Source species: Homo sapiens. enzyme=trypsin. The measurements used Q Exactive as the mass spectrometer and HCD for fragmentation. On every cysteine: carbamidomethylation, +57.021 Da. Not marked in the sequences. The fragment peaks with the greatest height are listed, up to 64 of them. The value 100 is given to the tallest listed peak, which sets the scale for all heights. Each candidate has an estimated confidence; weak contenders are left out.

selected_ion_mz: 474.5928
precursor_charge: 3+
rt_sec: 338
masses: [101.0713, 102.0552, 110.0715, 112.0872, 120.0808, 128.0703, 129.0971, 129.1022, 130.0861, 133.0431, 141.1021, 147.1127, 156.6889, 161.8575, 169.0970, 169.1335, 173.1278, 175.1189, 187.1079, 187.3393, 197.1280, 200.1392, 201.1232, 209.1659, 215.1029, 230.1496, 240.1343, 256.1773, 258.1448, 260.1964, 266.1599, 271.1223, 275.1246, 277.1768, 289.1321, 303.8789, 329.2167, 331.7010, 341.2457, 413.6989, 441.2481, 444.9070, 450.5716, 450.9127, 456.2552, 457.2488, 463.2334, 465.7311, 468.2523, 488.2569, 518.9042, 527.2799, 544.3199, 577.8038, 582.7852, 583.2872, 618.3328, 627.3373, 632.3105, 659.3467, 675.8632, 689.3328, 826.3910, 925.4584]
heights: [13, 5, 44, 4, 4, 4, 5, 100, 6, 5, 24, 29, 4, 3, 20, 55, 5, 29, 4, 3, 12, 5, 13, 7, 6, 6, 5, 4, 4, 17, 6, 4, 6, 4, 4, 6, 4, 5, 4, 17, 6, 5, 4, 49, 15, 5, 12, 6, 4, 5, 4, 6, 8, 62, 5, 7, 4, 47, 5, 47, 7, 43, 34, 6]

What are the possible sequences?
APVTKVHGGSGGAQR (prob. 99%)

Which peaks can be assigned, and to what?
577.8038 y12++, 169.1335 int PV-CO, 450.9127 y14+++, 627.3373 y13++, 110.0715 immonium H, 689.3328 y8, 826.3910 y9, 175.1189 y1, 141.1021 a2, 169.0970 b2, 413.6989 y9++, 101.0713 immonium Q, 201.1232 int VT, 197.1280 int PV, 463.2334 y10++, 675.8632 y14++, 925.4584 y10, 527.2799 y11++, 230.1496 int TK, 488.2569 y5, 632.3105 y7, 173.1278 int VT-CO, 112.0872 immonium R-NH3, 618.3328 y13-H2O++, 329.2167 int VTK